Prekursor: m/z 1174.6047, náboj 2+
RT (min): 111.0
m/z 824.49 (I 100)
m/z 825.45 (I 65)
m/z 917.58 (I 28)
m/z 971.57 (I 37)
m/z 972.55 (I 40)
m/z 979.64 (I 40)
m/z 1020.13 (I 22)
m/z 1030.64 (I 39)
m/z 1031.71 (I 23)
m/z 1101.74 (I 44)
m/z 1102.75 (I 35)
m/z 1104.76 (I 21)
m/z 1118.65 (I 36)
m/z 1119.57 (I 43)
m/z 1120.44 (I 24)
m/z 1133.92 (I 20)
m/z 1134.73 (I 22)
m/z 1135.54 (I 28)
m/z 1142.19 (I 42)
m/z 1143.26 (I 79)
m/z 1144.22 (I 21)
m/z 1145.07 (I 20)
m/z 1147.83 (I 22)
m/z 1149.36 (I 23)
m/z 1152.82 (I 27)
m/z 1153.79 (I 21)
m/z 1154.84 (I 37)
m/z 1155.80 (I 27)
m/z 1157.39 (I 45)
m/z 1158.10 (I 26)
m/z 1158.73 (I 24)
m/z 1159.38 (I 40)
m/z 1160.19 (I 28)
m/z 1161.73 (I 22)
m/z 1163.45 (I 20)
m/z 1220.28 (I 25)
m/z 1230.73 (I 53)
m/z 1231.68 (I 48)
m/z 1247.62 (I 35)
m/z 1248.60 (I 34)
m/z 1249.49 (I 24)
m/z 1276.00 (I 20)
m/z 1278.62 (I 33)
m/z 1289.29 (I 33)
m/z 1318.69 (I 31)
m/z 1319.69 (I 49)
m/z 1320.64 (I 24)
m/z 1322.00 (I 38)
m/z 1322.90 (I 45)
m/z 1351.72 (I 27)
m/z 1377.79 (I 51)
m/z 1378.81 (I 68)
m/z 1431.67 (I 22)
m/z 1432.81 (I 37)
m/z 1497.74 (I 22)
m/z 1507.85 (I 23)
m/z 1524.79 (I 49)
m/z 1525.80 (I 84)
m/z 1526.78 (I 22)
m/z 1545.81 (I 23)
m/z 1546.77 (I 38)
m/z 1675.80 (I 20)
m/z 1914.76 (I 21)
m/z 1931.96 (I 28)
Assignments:
824.49 y6
971.57 y7 +F
1118.65 y8 +F
1247.62 y9 +E
1318.69 y10 +A
1431.67 y11 +L
1545.81 y12 +N
917.58 b5
1030.64 b6 +L
1101.74 b7 +A
1230.73 b8 +E
1377.79 b9 +F
1524.79 b10 +F
1507.85 b10-NH3
825.45 y6 isotope
1031.71 b6 isotope
1102.75 b7 isotope
1231.68 b8 isotope
1248.60 y9 isotope
Candidate sequences:
* [+304.2071]-LQQENLAEFFPQNYFR (confidence 0.90)
Modified residues: a TMTpro tag on the N-terminus
Precursor mass error: +1.1 ppm
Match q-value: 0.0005
Protein match: Telomere length regulation protein TEL2 homolog (TELO2, Q9Y4R8)
Position in protein: 171-186
Taxon: Homo sapiens
Measured neutral mass: 2347.195 Da

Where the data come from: This one is from Homo sapiens. Recorded for this sample: strain: HEK293T; material: cultured cells; extract: AHA-labelled newly synthesized proteins, streptavidin enrichment. Digestion was done with trypsin. Spectra from Orbitrap Fusion Lumos, fragmentation method CID. Fragment masses are of low resolution, good to about 0.5 m/z.